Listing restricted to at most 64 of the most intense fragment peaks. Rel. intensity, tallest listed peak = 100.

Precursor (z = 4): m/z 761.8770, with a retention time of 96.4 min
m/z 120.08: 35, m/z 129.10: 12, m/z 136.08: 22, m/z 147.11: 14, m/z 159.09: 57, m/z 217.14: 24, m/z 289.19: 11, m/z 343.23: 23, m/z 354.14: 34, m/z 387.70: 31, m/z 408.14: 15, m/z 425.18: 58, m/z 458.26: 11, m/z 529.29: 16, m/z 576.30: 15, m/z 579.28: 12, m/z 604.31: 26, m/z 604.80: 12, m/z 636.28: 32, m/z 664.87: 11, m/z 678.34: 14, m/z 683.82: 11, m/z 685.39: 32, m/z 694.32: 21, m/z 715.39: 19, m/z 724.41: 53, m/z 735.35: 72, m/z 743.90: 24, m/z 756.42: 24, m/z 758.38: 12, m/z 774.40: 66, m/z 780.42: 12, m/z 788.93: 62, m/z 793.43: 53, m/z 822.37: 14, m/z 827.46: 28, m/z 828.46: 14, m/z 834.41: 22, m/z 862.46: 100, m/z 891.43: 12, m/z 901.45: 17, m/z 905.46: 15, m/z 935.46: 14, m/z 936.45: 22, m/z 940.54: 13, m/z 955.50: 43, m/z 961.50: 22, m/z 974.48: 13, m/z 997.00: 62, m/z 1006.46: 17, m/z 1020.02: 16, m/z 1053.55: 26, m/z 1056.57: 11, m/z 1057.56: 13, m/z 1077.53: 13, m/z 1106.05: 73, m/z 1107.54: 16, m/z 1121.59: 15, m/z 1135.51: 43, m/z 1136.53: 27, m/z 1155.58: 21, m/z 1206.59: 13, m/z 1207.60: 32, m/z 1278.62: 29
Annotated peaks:
imm(F)	120.08
y1-H2O	129.10
y1	147.11
imm(W)	159.09
y3	289.19
b3	354.14
y8++	387.70
b4	425.18
y6	576.30
b6	636.28
y14++	724.41
b7	735.35
y8	774.40
y15-NH3++	780.42
y15++	788.93
b8	834.41
y16++	862.46
b9	891.43
y17++	955.50
b10	1006.46
y18++	1020.02
y19++	1077.53
y20++	1106.05
y11	1121.59
b11	1135.51
y21++	1155.58
Top candidate: DTHAPNVVGDEWFEGLRPHLPTTGEAAK
Confidence: very strong, 99%
PTMs: none; Formula: C135H202N38O43; Calculated monoisotopic mass: 3043.4788 Da; Intensity explained: 55%; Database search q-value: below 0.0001; Source protein: Uncharacterized protein Rv2297 (Rv2297, P9WLD9); Observed mass: 3043.479 Da; Residues the ladder does not order: D1-H3, P5-N6, G15-R17, P18-L20, P21-T22, T23-E25
Another precursor seems to contribute: VRNLPAGHGLNAQTGVYEDLLAAGVADPVK, 4+, precursor 762.16. Ions: y3 343.23, y4 458.26, y7 685.39, y9 827.46

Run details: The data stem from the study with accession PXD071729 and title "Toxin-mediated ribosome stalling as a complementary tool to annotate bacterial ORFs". Sampled organism(s): Mycobacterium tuberculosis H37Rv. Proteins were proteolysed with trypsin. Measurements were performed with Orbitrap Eclipse as the instrument.